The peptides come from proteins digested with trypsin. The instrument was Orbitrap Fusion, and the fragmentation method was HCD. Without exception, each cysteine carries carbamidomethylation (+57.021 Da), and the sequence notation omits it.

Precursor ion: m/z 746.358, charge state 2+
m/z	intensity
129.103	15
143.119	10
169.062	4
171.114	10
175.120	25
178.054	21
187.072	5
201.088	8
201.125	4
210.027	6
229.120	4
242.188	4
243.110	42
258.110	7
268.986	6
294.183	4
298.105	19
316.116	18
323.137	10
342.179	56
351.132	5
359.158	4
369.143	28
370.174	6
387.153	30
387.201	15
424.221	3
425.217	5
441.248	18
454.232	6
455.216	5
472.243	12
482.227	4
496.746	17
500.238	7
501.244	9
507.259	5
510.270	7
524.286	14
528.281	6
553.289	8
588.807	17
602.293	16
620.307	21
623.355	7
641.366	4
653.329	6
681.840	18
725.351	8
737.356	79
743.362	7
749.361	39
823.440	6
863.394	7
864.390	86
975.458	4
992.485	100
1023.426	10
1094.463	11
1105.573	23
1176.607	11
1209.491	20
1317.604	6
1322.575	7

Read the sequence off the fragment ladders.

The precursor is at m/z 746.358, its charge is 2+, and its neutral mass is 1490.701 Da.

Stepping through the y ions from the C-terminus, beginning from water plus a proton (19.018):
y1 175.120: +156.102 = R
y3 387.201: +212.081 = possibly D + P
y4 501.244: +114.043 = N
y5 602.293: +101.049 = T
y6 749.361: +147.068 = F
y7 864.390: +115.029 = D
y8 992.485: +128.095 = K
y9 1105.573: +113.088 = L/I
y10 1176.607: +71.034 = A
End of the y ladder to MH+: 315.10 = an unread stretch

Reading from the N-terminal end, the b series starts at a proton (1.007):
b? 187.072: +186.065 = possibly W, or A + D, or E + G
b? 316.116: +129.044 = E
b? 387.153: +71.037 = A
b? 500.238: +113.085 = L/I
b? 743.362: +243.124 = possibly D + K, or R + S
b? 1317.604: +574.242 = an unread stretch
Whole peptide (MH+, less water) minus the last b ion: 156.09 = R

So far the sequence reads [186.065 Da]EALKDFTN[212.081 Da]R, with masses in place of the unread parts. L stands for leucine or isoleucine, which have the same mass.

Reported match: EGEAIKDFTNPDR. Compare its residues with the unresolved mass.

186.065: EG, 186.064 by calculation
212.081: PD, 212.080 by calculation
The whole peptide comes to 1490.700 Da, against 1490.701 measured.

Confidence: 0.99
Peak identities: [(175.12, "y1 +R"), (387.20, "y3 +PD"), (501.24, "y4 +N"), (602.29, "y5 +T"), (749.36, "y6 +F"), (864.39, "y7 +D"), (992.49, "y8 +K"), (496.75, "y8 2+"), (1105.57, "y9 +I"), (553.29, "y9 2+"), (1176.61, "y10 +A"), (588.81, "y10 2+"), (653.33, "y11 2+ +E"), (681.84, "y12 2+ +G"), (187.07, "b2 +EG"), (316.12, "b3 +E"), (387.15, "b4 +A"), (500.24, "b5 +I"), (743.36, "b7 +KD"), (1317.60, "b12"), (370.17, "y3-NH3"), (975.46, "y8-NH3"), (169.06, "b2-H2O"), (298.11, "b3-H2O"), (369.14, "b4-H2O"), (482.23, "b5-H2O"), (725.35, "b7-H2O"), (359.16, "a4"), (472.24, "a5"), (737.36, "precursor-H2O 2+"), (201.09, "EA internal"), (242.19, "IK internal"), (258.11, "GEA internal")]